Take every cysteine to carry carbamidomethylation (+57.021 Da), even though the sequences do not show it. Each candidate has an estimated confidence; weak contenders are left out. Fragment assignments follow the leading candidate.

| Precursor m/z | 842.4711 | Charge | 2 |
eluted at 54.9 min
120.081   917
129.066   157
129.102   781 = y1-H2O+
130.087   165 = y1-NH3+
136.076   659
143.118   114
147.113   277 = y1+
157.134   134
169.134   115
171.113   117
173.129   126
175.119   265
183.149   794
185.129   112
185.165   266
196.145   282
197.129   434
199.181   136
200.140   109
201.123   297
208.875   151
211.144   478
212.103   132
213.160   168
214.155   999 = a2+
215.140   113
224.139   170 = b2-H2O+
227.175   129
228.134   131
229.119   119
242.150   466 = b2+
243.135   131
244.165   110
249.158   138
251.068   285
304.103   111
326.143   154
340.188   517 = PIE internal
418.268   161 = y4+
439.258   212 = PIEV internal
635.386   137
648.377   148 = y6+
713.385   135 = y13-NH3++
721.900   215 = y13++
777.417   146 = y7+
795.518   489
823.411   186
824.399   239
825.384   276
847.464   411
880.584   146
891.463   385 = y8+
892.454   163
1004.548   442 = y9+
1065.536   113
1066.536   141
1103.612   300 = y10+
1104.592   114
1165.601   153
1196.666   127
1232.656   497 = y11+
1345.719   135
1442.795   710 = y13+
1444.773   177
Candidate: QIPIEVLNEMVASLK [99%]
Mods: none
Molecular formula: C75H130N18O23S
Explained intensity: 39%
Bond coverage: 9 of 14
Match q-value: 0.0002
Order not shown by the fragments: Q1-I2, P3-I4, M10-V11, A12-L14

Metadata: This sample is of Pocillopora acuta origin. Conditions of this sample: material: whole larvae (pool of 10); time: planula larva. Cleaved with trypsin. How were the spectra acquired? On Q Exactive HF, using HCD.